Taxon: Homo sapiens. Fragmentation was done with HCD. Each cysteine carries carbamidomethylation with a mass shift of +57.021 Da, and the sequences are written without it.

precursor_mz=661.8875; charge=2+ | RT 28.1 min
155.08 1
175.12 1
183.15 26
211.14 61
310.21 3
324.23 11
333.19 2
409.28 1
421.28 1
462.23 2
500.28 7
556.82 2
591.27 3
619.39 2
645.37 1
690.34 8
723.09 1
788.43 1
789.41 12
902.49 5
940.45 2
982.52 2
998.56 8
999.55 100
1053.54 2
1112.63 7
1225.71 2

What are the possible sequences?
PLIPIVVEQ[+0.9840]TGR (0.99)

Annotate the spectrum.
m/z 175.12: y1
m/z 333.19: y3
m/z 462.23: y4
m/z 591.27: y5
m/z 690.34: y6
m/z 789.41: y7
m/z 902.49: y8
m/z 999.55: y9
m/z 500.28: y9²⁺
m/z 1112.63: y10
m/z 556.82: y10²⁺
m/z 1225.71: y11
m/z 211.14: b2
m/z 324.23: b3
m/z 421.28: b4
m/z 982.52: y9-NH3
m/z 183.15: a2
m/z 310.21: internal-PIV
m/z 409.28: internal-PIVV

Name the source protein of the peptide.
ATP-dependent Clp protease proteolytic subunit, mitochondrial (CLPP, Q16740), residues 57 to 68.

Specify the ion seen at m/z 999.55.
Assignment for m/z 999.55: y9, i.e. the last 9 residues (PIVVEQTGR), charge 1+.

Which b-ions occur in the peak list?
b2, b3 and b4.

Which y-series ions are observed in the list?
y1, y3, y4, y5, y6, y7, y8, y9, y10 and y11.